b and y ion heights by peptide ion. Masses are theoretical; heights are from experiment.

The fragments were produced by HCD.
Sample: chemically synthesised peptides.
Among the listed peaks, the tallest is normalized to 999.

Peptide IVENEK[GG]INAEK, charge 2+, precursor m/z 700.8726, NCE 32
147.113	190	y(1)
213.160	579	b(2)
276.155	100	y(2)
342.202	90	b(3)
347.193	150	y(3)
456.245	20	b(4)
461.235	559	y(4)
473.254	50	y(7)²⁺
530.275	140	y(8)²⁺
574.320	370	y(5)
585.288	60	b(5)
594.796	90	y(9)²⁺
644.331	170	y(10)²⁺
816.457	320	y(6)
827.426	50	b(6)
945.500	300	y(7)
1059.543	569	y(8)
1188.585	999	y(9)
1287.654	150	y(10)

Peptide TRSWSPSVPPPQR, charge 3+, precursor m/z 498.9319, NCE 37
175.119	100	y(1)
200.619	20	y(3)²⁺
249.145	270	y(4)²⁺
258.156	20	b(2)
297.672	300	y(5)²⁺
303.178	10	y(2)
345.188	20	b(3)
358.180	10	b(6)²⁺
400.230	280	y(3)
497.283	549	y(4)
531.267	40	b(4)
594.336	999	y(5)
618.299	240	b(5)
693.404	30	y(6)
780.436	30	y(7)
802.384	260	b(7)
901.453	70	b(8)

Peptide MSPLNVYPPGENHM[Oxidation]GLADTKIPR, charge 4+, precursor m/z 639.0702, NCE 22
219.080	107	b(2)
307.703	250	y(5)²⁺
429.217	71	b(4)
543.260	71	b(5)
583.630	999	y(16)³⁺
637.984	892	y(17)³⁺
642.328	250	b(6)
671.007	71	y(18)³⁺
709.021	178	y(19)³⁺
779.067	250	y(21)³⁺
805.391	71	b(7)
808.078	71	y(22)³⁺
826.415	178	y(15)²⁺
874.941	392	y(16)²⁺
956.473	71	y(17)²⁺

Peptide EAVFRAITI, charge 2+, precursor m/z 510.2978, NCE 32
132.102	629	y(1)
201.087	360	b(2)
233.150	999	y(2)
300.155	50	b(3)
444.751	70	b(8)²⁺
573.372	220	y(5)
603.325	80	b(5)
674.362	240	b(6)
720.440	939	y(6)
787.446	420	b(7)
819.509	699	y(7)
888.494	270	b(8)
890.546	110	y(8)

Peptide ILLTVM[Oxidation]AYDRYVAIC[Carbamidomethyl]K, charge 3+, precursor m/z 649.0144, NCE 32
147.113	230	y(1)
227.175	999	b(2)
307.143	989	y(2)
340.259	60	b(3)
420.228	180	y(3)
441.307	20	b(4)
455.252	10	y(7)²⁺
491.265	240	y(4)
590.333	60	y(5)
594.298	50	y(9)²⁺
629.816	100	y(10)²⁺
703.334	250	y(11)²⁺
752.868	270	y(12)²⁺
803.392	500	y(13)²⁺
859.934	769	y(14)²⁺
909.497	100	y(7)
916.476	170	y(15)²⁺
1024.524	50	y(8)
1187.588	90	y(9)
1258.625	90	y(10)
1405.660	40	y(11)
1525.808	20	b(13)

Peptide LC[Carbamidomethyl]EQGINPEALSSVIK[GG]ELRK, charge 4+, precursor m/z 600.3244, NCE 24
274.122	40	b(2)
403.165	20	b(3)
528.642	849	y(13)³⁺
531.223	70	b(4)
566.656	220	y(14)³⁺
587.351	70	y(9)²⁺
588.245	310	b(5)
643.893	110	y(10)²⁺
679.412	340	y(11)²⁺
701.329	220	b(6)
743.933	130	y(12)²⁺
762.402	40	y(19)³⁺
792.459	999	y(13)²⁺
815.372	160	b(7)
849.481	260	y(14)²⁺

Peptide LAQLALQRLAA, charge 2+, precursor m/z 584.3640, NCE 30
161.092	176	y(2)
185.128	397	b(2)
274.176	15	y(3)
313.187	852	b(3)
426.271	191	b(4)
430.277	220	y(4)
447.780	411	b(8)²⁺
492.303	88	y(9)²⁺
497.308	162	b(5)
504.322	29	b(9)²⁺
558.336	367	y(5)
610.392	44	b(6)
671.420	705	y(6)
742.457	999	y(7)
855.541	602	y(8)
894.552	118	b(8)
983.600	191	y(9)
1007.636	59	b(9)
1054.637	88	y(10)

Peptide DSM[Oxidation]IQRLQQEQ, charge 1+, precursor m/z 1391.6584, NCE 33
147.076	278	y(1)
350.102	333	b(3)
404.178	222	y(3)
463.186	222	b(4)
532.236	222	y(4)
645.320	222	y(5)
747.345	222	b(6)
801.421	333	y(6)
929.480	278	y(7)
1042.564	389	y(8)
1245.589	333	b(10)
1276.631	999	y(10)

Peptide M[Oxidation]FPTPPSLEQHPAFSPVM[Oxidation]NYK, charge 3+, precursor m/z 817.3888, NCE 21
295.111	511	b(2)
392.164	23	b(3)
493.212	139	b(4)
585.287	35	y(10)²⁺
641.300	12	b(11)²⁺
717.845	12	y(12)²⁺
782.367	12	y(13)²⁺
930.951	35	y(16)²⁺
979.477	511	y(17)²⁺
1030.001	58	y(18)²⁺
1070.995	23	b(19)²⁺
1078.528	999	y(19)²⁺
1152.062	23	y(20)²⁺
1169.566	35	y(10)